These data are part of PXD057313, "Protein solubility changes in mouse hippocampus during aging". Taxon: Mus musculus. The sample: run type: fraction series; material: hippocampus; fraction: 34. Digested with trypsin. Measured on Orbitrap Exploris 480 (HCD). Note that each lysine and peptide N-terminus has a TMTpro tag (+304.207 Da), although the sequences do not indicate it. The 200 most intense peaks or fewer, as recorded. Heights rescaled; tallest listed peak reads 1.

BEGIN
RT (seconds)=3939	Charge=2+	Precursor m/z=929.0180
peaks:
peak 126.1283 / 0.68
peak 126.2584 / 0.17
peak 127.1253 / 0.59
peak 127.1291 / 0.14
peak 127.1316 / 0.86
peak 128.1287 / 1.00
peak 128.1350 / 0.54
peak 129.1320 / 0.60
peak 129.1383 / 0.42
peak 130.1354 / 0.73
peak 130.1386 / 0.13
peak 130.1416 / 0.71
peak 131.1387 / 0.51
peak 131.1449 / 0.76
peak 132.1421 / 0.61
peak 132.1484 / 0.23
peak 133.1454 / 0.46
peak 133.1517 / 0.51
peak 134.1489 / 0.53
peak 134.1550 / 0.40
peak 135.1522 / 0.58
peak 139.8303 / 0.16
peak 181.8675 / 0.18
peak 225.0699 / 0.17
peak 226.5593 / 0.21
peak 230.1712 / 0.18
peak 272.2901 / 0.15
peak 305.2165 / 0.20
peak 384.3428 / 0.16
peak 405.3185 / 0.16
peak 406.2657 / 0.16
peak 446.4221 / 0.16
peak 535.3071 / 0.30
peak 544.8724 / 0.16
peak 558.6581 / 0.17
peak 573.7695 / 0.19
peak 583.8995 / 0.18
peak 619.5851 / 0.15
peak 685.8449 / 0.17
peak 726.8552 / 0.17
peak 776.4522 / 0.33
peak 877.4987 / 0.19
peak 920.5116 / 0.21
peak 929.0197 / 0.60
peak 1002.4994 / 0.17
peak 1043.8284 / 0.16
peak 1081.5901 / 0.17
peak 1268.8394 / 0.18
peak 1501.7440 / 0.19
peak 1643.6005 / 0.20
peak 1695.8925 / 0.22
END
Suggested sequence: TELQTTNAENK (confidence 90%)
Mods: only the fixed ones; Chemical formula: C66[13C]14H135N17[15N]4O28; Matched intensity: 77%; Bond coverage: 4 of 10; From protein: Solute carrier family 4 (anion exchanger), member 1, adaptor protein (Slc4a1ap, E9PX68); Location: 535-545
Peak annotations: 126.1283 -> reporter ion, 127.1253 -> reporter ion, 127.1291 -> reporter ion, 127.1316 -> reporter ion, 128.1287 -> reporter ion, 128.1350 -> reporter ion, 129.1320 -> reporter ion, 129.1383 -> reporter ion, 130.1354 -> reporter ion, 130.1386 -> reporter ion, 130.1416 -> reporter ion, 131.1387 -> reporter ion, 131.1449 -> reporter ion, 132.1421 -> reporter ion, 132.1484 -> reporter ion, 133.1454 -> reporter ion, 133.1517 -> reporter ion, 134.1489 -> reporter ion, 134.1550 -> reporter ion, 135.1522 -> reporter ion, 305.2165 -> tag ion, 406.2657 -> b1, 535.3071 -> b2, 776.4522 -> b4, 877.4987 -> b5, 920.5116 -> precursor-NH3++, 929.0197 -> precursor++, 1081.5901 -> y7